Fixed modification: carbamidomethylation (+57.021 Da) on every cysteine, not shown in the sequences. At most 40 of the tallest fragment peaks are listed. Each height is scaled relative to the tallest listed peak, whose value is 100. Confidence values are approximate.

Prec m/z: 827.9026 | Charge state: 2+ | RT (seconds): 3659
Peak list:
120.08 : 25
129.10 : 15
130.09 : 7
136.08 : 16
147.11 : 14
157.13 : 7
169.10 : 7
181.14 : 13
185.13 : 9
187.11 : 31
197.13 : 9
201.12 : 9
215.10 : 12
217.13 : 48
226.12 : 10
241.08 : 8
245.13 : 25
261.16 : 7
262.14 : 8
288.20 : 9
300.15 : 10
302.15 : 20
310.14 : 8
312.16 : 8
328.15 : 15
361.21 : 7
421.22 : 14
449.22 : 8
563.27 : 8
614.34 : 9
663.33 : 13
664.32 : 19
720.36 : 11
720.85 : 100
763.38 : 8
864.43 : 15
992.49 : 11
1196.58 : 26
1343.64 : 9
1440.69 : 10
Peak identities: 147.11 = y1, 262.14 = y2, 361.21 = y3, 563.27 = y5, 664.32 = y6, 763.38 = y7, 864.43 = y8, 992.49 = y9, 1196.58 = y11, 1343.64 = y12, 1440.69 = y13, 720.85 = y13++, 215.10 = b2, 312.16 = b3, 129.10 = y1-H2O, 130.09 = y1-NH3, 187.11 = a2, 197.13 = int. VP, 201.12 = int. TV, 217.13 = int. PF-CO, 245.13 = int. PF, 302.15 = int. PFG, 449.22 = int. PFGF, 120.08 = imm(F)
Candidate peptides: {"DVPFGFQTVTSDVN(+0.98)K": 0.99}
Molecular formula: C74H111N17O26
Precursor error: +1.2 ppm
Backbone bonds with an ion: 11 of 14
From protein: Serpin B5 (SERPINB5, P36952)
Precursor neutral mass: 1653.791 Da
Residues whose order the peaks leave open: D1-V2, G5-F6, S11-D12

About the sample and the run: Sample: Homo sapiens. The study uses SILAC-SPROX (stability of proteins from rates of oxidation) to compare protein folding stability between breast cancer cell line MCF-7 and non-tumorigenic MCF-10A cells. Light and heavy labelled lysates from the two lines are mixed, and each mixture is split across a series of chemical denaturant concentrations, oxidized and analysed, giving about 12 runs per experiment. Sample details: material: cell lysate; treatment: SPROX oxidation in chemical denaturant. Proteolytic enzyme: trypsin. The spectra were recorded with HCD fragmentation.